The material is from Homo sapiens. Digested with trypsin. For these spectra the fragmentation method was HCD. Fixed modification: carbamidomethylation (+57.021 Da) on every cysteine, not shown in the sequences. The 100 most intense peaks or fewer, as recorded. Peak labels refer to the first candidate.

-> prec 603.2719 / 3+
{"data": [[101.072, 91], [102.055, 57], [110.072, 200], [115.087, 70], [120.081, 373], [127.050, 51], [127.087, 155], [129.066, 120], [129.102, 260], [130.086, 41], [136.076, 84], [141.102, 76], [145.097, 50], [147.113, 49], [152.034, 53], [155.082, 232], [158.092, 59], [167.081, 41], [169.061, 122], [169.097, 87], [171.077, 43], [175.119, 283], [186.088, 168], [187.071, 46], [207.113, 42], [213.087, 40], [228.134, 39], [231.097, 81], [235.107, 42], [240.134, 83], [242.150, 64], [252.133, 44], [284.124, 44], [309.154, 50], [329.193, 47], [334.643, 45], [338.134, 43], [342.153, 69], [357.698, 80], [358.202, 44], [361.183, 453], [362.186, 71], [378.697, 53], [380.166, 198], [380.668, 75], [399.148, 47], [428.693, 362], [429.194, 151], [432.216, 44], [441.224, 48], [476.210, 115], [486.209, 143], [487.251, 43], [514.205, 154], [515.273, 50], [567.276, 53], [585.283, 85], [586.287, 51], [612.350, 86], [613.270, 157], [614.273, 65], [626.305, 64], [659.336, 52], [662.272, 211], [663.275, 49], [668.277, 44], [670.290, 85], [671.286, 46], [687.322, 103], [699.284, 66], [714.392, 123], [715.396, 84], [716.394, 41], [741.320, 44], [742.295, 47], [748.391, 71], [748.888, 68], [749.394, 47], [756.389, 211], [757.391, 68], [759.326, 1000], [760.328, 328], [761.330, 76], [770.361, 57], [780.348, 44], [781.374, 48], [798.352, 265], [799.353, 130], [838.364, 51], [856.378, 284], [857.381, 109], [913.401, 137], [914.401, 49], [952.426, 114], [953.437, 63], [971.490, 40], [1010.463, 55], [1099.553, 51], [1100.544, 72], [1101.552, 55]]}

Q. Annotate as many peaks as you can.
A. 101.072 Imm-Q, 102.055 Imm-E, 110.072 Imm-H, 120.081 Imm-F, 127.087 int. PG-CO, 155.082 int. PG, 158.092 y1-NH3, 169.061 int. GE-H2O, 175.119 y1, 186.088 int. GQ, 187.071 int. GE, 252.133 int. PGP, 284.124 int. PGE, 309.154 int. GPPG, 342.153 int. FGH, 361.183 y3, 362.186 y3 isotope, 380.166 y7++, 380.668 y7++ isotope, 399.148 int. PGED, 428.693 y8++, 429.194 y8++ isotope, 441.224 int. FGHV, 476.210 y4, 486.209 a5, 514.205 b5, 613.270 b6, 614.273 b6 isotope, 662.272 y6, 663.275 y6 isotope, 670.290 b7, 741.320 y7-H2O, 742.295 y7-NH3, 759.326 y7, 760.328 y7 isotope, 761.330 y7 2nd isotope, 770.361 a8, 780.348 b8-H2O, 798.352 b8, 799.353 b8 isotope, 838.364 y8-H2O, 856.378 y8, 857.381 y8 isotope, 913.401 y9, 914.401 y9 isotope, 952.426 b10, 953.437 b10 isotope

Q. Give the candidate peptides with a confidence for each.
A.
#1 GDFGHVGQPGPPGEDGER, probability 99%

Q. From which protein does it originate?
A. Collagen alpha-3(V) chain (COL5A3, P25940), residues 566 to 583.